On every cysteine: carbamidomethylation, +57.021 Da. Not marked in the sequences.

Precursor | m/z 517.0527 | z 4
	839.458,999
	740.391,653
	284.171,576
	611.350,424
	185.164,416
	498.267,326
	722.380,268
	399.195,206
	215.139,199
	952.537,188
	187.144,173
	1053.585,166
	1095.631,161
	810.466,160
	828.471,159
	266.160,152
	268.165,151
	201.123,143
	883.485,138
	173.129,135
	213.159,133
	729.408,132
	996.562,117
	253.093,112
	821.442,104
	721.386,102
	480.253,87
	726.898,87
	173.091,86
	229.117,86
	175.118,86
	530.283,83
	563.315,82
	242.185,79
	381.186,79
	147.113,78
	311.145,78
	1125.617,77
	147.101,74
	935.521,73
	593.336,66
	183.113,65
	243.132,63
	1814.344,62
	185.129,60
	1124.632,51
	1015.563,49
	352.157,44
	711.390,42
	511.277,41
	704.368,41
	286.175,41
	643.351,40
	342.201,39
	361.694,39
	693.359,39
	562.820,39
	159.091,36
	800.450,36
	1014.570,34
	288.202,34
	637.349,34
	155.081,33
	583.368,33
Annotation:
y1 147.113
y2 284.171
y3 399.195
y4 498.267
y5 611.350
y6 740.391
y7 839.458
y8 952.537
y9 1053.585
y10 1124.632
y10^2+ 562.820
b2 213.159
b8 828.471
y2-H2O 266.160
y3-H2O 381.186
y4-H2O 480.253
y5-H2O 593.336
y6-H2O 722.380
y6-H2O^2+ 361.694
y7-H2O 821.442
y8-NH3 935.521
b8-H2O 810.466
b11-H2O 1095.631
a2 185.164
int. AT-H2O 155.081
int. AT 173.091
int. SL-CO 173.129
int. SL-H2O 183.113
int. LA 185.129
int. TI-CO 187.144
int. SL 201.123
int. TI 215.139
int. VE 229.117
int. LK 242.185
int. LE 243.132
int. DH 253.093
int. LAT-H2O 268.165
int. LAT 286.175
int. IVE 342.201
Proposed peptide: VLKLETGSLATIVEIVDHK (confident, 99%)
Calculated monoisotopic mass: 2064.1831 Da; Precursor error: -0.7 ppm; Intensity explained: 81%; Bond coverage: 12 of 18; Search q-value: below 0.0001; Species: Sordaria macrospora; Neutral mass: 2064.182 Da; Residues the ladder does not order: V1-L2, K3-S8

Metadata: In terms of species, the sample is from Sordaria macrospora. Sample details: strain: R19027 (wild type); genotype: wild type; genome: PRJNA391581; material: mycelium; time: 7 days; medium: BMM liquid medium; method: trypsin digestion, pH 8. Peptides were generated by digestion with trypsin.